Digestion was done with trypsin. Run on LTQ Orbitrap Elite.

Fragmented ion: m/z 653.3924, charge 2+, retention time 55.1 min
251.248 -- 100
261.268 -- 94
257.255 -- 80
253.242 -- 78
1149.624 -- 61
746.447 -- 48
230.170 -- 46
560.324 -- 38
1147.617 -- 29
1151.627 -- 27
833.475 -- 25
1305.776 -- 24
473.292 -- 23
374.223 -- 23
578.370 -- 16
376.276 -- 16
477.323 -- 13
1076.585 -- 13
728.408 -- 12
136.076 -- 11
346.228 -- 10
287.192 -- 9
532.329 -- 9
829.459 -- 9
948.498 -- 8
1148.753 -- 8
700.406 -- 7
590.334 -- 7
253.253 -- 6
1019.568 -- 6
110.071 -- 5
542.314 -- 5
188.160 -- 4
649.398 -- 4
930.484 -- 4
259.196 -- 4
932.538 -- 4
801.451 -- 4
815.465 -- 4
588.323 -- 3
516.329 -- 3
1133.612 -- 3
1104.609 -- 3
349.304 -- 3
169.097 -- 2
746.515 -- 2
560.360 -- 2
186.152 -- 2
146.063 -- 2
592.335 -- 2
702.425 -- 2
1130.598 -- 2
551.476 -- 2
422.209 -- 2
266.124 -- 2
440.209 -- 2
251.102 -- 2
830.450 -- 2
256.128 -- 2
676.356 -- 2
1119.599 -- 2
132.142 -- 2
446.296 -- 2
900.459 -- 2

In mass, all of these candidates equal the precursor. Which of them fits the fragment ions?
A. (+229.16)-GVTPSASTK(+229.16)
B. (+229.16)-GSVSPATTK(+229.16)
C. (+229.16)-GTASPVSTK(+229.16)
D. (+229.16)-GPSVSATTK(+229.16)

Choice B ((+229.16)-GSVSPATTK(+229.16)).

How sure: firm
Fragment matches: 230.170 (intact tag) | 560.324 (b4) | 1305.776 (parent) | 473.292 (b3) | 374.223 (b2) | 578.370 (y3) | 376.276 (y1) | 477.323 (y2) | 728.408 (b6) | 346.228 (a2) | 287.192 (b1) | 532.329 (a4) | 829.459 (b7) | 542.314 (b4-H2O) | 259.196 (a1) | 560.360 (y3-H2O) | 256.128 (int(SPA))